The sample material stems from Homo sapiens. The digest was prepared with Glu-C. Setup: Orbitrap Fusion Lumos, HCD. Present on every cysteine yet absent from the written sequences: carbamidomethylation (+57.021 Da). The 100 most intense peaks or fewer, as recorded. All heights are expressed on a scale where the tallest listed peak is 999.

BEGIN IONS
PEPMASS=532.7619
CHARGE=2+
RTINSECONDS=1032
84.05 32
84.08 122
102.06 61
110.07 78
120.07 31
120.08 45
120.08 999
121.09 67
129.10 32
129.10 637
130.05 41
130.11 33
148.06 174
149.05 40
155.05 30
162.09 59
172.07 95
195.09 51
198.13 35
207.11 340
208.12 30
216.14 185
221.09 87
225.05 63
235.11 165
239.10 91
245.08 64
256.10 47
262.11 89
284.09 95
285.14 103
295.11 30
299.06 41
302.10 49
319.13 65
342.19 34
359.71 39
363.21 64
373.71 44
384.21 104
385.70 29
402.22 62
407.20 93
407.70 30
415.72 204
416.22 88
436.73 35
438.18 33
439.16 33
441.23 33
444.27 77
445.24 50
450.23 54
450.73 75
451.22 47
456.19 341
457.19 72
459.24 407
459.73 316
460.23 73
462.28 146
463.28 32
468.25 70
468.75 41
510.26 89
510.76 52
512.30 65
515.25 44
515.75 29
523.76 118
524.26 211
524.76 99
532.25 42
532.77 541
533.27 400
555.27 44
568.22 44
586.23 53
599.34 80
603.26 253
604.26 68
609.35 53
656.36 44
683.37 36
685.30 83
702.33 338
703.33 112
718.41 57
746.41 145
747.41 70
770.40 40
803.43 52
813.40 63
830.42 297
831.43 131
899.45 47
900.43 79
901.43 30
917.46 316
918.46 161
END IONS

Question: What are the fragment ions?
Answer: 148.06 = y1, 262.11 = y2, 319.13 = y3, 456.19 = y4, 603.26 = y5, 702.33 = y6, 830.42 = y7, 415.72 = y7(2+), 235.11 = b2, 363.21 = b3, 462.28 = b4, 609.35 = b5, 746.41 = b6, 373.71 = b6(2+), 803.43 = b7, 402.22 = b7(2+), 459.24 = b8(2+), 130.05 = y1-H2O, 245.08 = y2-NH3, 302.10 = y3-NH3, 438.18 = y4-H2O, 439.16 = y4-NH3, 586.23 = y5-NH3, 685.30 = y6-NH3, 813.40 = y7-NH3, 407.20 = y7-NH3(2+), 444.27 = b4-H2O, 450.73 = b8-NH3(2+), 207.11 = a2, 718.41 = a6, 523.76 = p-H2O(2+), 524.26 = p-NH3(2+), 532.77 = p(2+), 172.07 = int. GN, 195.09 = int. HG, 198.13 = int. SK-H2O, 216.14 = int. SK, 285.14 = int. FH, 384.21 = int. VFH, 441.23 = int. VFHG, 512.30 = int. KVFH, 84.05 = imm. E-H2O, 84.08 = imm. K-NH3, 102.06 = imm. E, 110.07 = imm. H, 120.08 = imm. F, 121.09 = imm. F 13C, 208.12 = a2 13C, 407.70 = y7-NH3(2+) 13C, 416.22 = y7(2+) 13C, 451.22 = b8-NH3(2+) 13C, 457.19 = y4 13C, 459.73 = b8(2+) 13C, 460.23 = b8(2+) 13C2, 463.28 = b4 13C, 524.76 = p-NH3(2+) 13C, 533.27 = p(2+) 13C, 604.26 = y5 13C, 703.33 = y6 13C, 747.41 = b6 13C, 831.43 = y7 13C

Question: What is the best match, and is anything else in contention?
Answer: FSKVFHGNE
Estimated probability: 99%